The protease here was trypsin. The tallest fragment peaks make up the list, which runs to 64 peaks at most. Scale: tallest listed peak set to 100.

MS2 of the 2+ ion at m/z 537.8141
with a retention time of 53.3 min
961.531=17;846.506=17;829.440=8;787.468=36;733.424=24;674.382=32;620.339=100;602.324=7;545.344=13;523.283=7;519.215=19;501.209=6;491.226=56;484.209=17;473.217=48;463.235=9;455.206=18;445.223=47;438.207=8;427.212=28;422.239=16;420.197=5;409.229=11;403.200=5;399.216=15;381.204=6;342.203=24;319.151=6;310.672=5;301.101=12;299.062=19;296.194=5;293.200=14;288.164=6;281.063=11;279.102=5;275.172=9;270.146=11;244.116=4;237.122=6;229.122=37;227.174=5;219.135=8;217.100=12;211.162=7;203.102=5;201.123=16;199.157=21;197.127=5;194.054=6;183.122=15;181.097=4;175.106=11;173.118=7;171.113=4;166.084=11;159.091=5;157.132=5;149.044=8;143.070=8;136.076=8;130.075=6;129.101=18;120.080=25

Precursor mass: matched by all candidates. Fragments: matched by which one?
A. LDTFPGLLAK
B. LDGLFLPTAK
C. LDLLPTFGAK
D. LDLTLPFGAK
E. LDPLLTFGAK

C, sequence LDLLPTFGAK. For the b and y ions, the match counts are 3 for A, 4 for B, 10 for C, 7 for D and 6 for E.

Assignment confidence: 99%
Peak assignments: immonium F at 120.080, y1-H2O at 129.101, a2 at 201.123, b2 at 229.122, y3 at 275.172, y6(2+) at 310.672, b3 at 342.203, internal-PTFG at 403.200, y4 at 422.239, y5 at 523.283, y6-H2O at 602.324, y6 at 620.339, y7 at 733.424, y8 at 846.506, y9 at 961.531